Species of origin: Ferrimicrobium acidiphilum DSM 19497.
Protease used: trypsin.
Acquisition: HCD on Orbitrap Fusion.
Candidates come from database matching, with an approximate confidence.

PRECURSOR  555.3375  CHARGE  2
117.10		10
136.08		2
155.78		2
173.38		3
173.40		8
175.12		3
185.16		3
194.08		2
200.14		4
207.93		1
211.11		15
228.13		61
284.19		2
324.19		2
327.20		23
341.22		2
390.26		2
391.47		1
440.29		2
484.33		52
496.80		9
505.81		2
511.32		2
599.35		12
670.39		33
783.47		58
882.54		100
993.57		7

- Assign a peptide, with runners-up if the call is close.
  VQVLADPLVR - secure, 99%

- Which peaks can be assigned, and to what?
  175.12: y1, 484.33: y4, 599.35: y5, 670.39: y6, 783.47: y7, 882.54: y8, 505.81: y9^2, 228.13: b2, 327.20: b3, 440.29: b4, 511.32: b5, 993.57: y9-NH3, 496.80: y9-H2O^2, 211.11: b2-NH3, 200.14: a2

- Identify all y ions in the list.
  y1, y4, y5, y6, y7, y8 and y9.

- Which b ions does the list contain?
  b2, b3, b4 and b5.

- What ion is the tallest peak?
  The peak at m/z 882.54 is y8: the last 8 residues (VLADPLVR), charge 1+.

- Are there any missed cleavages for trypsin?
  Zero missed sites.